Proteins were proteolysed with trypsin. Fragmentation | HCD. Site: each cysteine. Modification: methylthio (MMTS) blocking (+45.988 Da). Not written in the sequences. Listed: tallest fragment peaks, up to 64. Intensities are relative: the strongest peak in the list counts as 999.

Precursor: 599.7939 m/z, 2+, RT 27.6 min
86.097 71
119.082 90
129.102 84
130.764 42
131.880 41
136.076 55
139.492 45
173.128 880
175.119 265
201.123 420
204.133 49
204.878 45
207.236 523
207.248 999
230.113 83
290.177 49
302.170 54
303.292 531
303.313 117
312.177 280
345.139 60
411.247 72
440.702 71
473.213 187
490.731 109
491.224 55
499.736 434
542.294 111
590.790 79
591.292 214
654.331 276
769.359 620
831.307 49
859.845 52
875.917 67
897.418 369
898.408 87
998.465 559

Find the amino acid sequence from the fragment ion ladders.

The precursor is at m/z 599.7939, its charge is 2+, and its neutral mass is 1197.573 Da.

y ladder from the C-terminus, baseline water + proton = 19.018:
y1 175.119: +156.101 = R
y2 312.177: +137.058 = H
y3 411.247: +99.070 = V
y5 654.331: +243.084 = a gap that could be D + Q, or E + N, or G + W
y6 769.359: +115.028 = D
y7 897.418: +128.059 = Q
y8 998.465: +101.047 = T
What is left from the last y ion to MH+: 200.12 = a gap that could be L/I + S, or T + V

b ions in order from the N-terminus, measured from a proton (1.007):
b2 201.123: +200.116 = a gap that could be L/I + S, or T + V
b3 302.170: +101.047 = T

From these steps alone: <200.116>TQD<243.084>VHR.

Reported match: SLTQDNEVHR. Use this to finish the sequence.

200.116: SL, 200.116 by calculation
243.084: NE, 243.086 by calculation
The whole peptide comes to 1197.574 Da, against 1197.573 measured.

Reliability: almost certain, 99%
What each peak is:
86.097	imm(L/I)
173.128	a2
175.119	y1
201.123	b2
230.113	internal-TQ
302.170	b3
312.177	y2
345.139	internal-TQD
411.247	y3
440.702	y7-NH3++
490.731	y8-H2O++
491.224	y8-NH3++
499.736	y8++
590.790	precursor-H2O++
654.331	y5
769.359	y6
897.418	y7
998.465	y8